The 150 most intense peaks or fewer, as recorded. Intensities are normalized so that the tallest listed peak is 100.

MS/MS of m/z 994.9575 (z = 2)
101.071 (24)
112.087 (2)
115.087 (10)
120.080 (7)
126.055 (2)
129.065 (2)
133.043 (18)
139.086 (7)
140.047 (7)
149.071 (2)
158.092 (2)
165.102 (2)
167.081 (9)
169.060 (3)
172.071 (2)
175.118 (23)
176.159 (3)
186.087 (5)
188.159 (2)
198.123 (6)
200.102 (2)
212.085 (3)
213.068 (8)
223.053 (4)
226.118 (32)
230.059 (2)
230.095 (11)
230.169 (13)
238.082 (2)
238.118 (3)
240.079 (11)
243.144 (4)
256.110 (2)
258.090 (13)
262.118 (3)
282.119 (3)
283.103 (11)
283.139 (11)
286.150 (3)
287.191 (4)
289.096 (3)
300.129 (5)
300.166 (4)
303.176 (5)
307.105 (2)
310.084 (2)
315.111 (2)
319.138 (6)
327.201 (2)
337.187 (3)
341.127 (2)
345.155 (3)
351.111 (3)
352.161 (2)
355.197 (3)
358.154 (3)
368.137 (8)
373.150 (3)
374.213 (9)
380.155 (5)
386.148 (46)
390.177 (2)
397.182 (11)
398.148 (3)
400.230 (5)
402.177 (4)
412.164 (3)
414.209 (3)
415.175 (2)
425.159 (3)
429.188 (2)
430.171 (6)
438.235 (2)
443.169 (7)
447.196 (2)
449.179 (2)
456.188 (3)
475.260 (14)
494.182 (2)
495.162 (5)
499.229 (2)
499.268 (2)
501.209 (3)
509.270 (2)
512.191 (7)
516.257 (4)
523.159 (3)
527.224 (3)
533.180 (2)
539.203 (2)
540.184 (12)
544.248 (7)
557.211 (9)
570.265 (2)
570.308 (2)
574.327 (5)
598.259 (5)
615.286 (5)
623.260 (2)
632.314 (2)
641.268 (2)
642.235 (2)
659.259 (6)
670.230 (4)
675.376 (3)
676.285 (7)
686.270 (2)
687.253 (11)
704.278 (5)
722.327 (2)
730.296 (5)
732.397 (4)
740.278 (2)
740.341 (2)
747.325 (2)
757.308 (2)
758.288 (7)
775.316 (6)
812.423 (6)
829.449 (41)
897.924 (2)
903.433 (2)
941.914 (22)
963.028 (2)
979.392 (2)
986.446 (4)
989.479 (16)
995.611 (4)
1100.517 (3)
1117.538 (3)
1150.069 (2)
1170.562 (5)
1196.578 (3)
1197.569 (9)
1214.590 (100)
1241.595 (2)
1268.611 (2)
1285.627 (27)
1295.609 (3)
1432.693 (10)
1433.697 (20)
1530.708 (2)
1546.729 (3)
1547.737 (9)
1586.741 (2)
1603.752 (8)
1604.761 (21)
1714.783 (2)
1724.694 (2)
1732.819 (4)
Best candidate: C[Carbamidomethyl]PQGNFAPQC[Carbamidomethyl]PGTVTAQR
Certainty: near certain, 99%
Modifications: carbamidomethylation on C1 and carbamidomethylation on C10
Theoretical neutral mass: 1987.8993 Da
Precursor error: +0.6 ppm
Share of listed intensity explained: 65%
Bond coverage: 16 of 17
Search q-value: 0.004
Source protein: EGF-like domain-containing protein (NEMVEDRAFT_v1g24372, A7SBY7)
Taxon: Nematostella vectensis
Ion assignments:
1214.590	y11+
386.148	b3+
829.449	y8+
226.118	int(PQ)
1285.627	y12+
101.071	imm. Q
175.118	y1+
133.043	a1+
989.479	y9+
475.260	y4+
258.090	b2+
540.184	b5-NH3+
687.253	b6-NH3+
230.095	a2+
397.182	int(PQGN)
283.139	int(PQG)
240.079	b2-H2O+
1432.693	y13+
374.213	y3+
1197.569	y11-NH3+
557.211	b5+
1603.752	y15+
368.137	b3-H2O+
676.285	a6+
544.248	int(PQGNF)
758.288	b7-NH3+
443.169	b4+
120.080	imm. F
319.138	int(GNF)
198.123	int(PQ-CO)
775.316	b7+
812.423	y8-NH3+
574.327	y5+
704.278	b6+
303.176	y2+
300.129	int(QGN)
186.087	int(QG)
615.286	int(PQGNFA)
732.397	y7+
986.446	precursor-NH3++
262.118	int(NF)
286.150	y2-NH3+
1546.729	y14+
1196.578	y11-H2O+
1117.538	y10+
1100.517	y10-NH3+
355.197	int(PGTV)
358.154	a3+
425.159	b4-H2O+
675.376	y6+
289.096	int(QC[Carbamidomethyl])
172.071	int(GN)
158.092	y1-NH3+
539.203	b5-H2O+
390.177	int(GNFA)
747.325	a7+
1268.611	y12-NH3+
1714.783	y16-NH3+
315.111	int(C[Carbamidomethyl]PG)
641.268	int(PQC[Carbamidomethyl]PGT)
686.270	b6-H2O+
112.087	imm. R-NH3
757.308	b7-H2O+
1586.741	y15-NH3+
200.102	int(AQ)
415.175	a4+
447.196	int(QGNF)

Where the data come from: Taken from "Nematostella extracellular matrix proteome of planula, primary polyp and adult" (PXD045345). The analysed material came from Nematostella vectensis. Recorded for this sample: material: decellularized mesoglea (extracellular matrix). Digested with trypsin. Recorded on Q Exactive.